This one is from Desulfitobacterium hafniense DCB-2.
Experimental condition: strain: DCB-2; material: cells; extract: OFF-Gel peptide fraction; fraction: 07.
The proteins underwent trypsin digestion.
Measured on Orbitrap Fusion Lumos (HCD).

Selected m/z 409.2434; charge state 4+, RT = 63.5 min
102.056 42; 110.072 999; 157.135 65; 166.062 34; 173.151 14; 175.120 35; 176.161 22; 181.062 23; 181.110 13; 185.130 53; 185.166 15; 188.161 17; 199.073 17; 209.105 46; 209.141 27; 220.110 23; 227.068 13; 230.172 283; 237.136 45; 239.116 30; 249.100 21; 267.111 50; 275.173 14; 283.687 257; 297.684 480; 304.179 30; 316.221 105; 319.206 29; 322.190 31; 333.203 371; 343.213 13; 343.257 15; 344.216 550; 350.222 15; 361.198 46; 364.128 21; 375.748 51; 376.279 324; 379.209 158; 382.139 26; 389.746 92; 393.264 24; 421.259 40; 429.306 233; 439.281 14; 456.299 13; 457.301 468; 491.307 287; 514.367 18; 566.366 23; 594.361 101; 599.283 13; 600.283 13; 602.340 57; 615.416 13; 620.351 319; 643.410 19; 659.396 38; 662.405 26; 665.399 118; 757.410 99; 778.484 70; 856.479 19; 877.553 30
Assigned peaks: 376.279 [y1] | 491.307 [y2] | 620.351 [y3] | 757.410 [y4] | 379.209 [y4^2] | 856.479 [y5] | 344.216 [b1] | 457.301 [b2] | 594.361 [b3] | 297.684 [b3^2] | 665.399 [b4] | 333.203 [b4^2] | 778.484 [b5] | 389.746 [b5^2] | 877.553 [b6] | 439.281 [b6^2] | 602.340 [y3-H2O] | 316.221 [a1] | 429.306 [a2] | 566.366 [a3] | 157.135 [int AL-CO] | 181.110 [int HA-CO] | 185.130 [int AL] | 209.105 [int HA] | 209.141 [int VH-CO] | 237.136 [int VH] | 239.116 [int HE-CO] | 249.100 [int HE-H2O] | 267.111 [int HE] | 322.190 [int LHA] | 350.222 [int LVH] | 364.128 [int HED-H2O] | 382.139 [int HED] | 421.259 [int HALV] | 102.056 [E immonium] | 110.072 [H immonium] | 230.172 [intact tag]
Matches: {"(+229.16)-NLHALVHEDK(+229.16)": 0.99}
PTMs: a TMT 6/10/11-plex tag on the N-terminus and a TMT 6/10/11-plex tag on K10 | Molecular formula: C67[13C]8H122N18[15N]2O20 | Calculated mass: 1632.9353 Da | Error: +5.6 ppm | Backbone bonds with an ion: 9 of 9 | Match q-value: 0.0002 | Source protein: Isoleucine--tRNA ligase (ileS, B8FT35) | Protein positions: 379-388 | Precursor neutral mass: 1632.944 Da | Order not fixed by the main ion series: none